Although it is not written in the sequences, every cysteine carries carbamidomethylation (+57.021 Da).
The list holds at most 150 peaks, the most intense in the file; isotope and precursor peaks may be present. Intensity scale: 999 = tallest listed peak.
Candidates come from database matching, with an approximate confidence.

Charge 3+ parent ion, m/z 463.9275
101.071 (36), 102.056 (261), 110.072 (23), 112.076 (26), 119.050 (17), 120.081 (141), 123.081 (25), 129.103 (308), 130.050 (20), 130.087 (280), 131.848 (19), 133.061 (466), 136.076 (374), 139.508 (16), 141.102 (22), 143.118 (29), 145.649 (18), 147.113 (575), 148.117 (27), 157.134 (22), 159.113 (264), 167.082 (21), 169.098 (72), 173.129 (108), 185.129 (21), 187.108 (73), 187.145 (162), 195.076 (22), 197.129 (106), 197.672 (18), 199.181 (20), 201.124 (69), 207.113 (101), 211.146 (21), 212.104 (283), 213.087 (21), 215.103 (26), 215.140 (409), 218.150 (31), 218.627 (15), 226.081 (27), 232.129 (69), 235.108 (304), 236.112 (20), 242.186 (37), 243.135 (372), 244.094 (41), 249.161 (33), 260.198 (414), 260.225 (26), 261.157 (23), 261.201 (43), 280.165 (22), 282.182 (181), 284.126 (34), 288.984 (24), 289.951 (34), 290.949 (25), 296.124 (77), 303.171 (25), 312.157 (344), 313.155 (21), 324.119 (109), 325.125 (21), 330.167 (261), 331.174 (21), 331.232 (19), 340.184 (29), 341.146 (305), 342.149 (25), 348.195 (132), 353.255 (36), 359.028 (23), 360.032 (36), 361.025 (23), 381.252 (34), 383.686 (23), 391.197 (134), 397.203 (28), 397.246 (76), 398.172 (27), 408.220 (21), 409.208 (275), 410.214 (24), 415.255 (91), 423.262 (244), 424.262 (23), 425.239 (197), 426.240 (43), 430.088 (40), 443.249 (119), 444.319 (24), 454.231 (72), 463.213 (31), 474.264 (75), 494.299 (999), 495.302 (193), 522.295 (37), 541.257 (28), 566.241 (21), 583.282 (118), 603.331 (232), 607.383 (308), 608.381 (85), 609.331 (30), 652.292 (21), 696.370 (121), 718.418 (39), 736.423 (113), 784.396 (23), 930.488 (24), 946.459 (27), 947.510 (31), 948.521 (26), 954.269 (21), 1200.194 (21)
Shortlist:
  LESLPNEIAYLK (firm, 99%)
Modified residues: none | Theoretical neutral mass: 1388.7551 Da | Error: +4.0 ppm | Matched intensity: 66% | Bonds covered: 9 of 11 | Protein match: Leucine-rich repeat protein SHOC-2 (SHOC2, Q9UQ13) | Protein positions: 460-471 | Protein's organism: Homo sapiens | Precursor neutral mass: 1388.761 Da | Residues the ladder does not order: L1-E2, P5-N6
Ion assignments: y1 +K 147.113, y2 +L 260.198, y3 +Y 423.262, y4 +A 494.299, y5 +I 607.383, y6 +E 736.423, y8 +PN 947.510, y8²⁺ 474.264, b2 +LE 243.135, b3 +S 330.167, b4 +L 443.249, y1-H2O 129.103, y1-NH3 130.087, y2-H2O 242.186, y6-H2O 718.418, y8-NH3 930.488, b3-H2O 312.157, b4-H2O 425.239, b5-H2O 522.295, a2 215.140, a4 415.255, IA-CO internal 157.134, SL-CO internal 173.129, IA internal 185.129, SL internal 201.124, AY-CO internal 207.113, LP internal 211.146, PN internal 212.104, NE-H2O internal 226.081, AY internal 235.108, NE internal 244.094, PNE internal 341.146, IAY internal 348.195, LPNE internal 454.231, imm. E 102.056, imm. Y 136.076, y1 13C 148.117, AY internal 13C 236.112, y2 13C 261.201, b3 13C 331.174, PNE internal 13C 342.149, y3 13C 424.262, b4-H2O 13C 426.240, y4 13C 495.302, y5 13C 608.381, y8 13C 948.521

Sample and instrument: Organism: Homo sapiens. The sample: material: colorectal tissue, microdissected cells (FFPE); clinical group: adenoma. The protein sample was treated with trypsin for digestion. Fragmentation: HCD.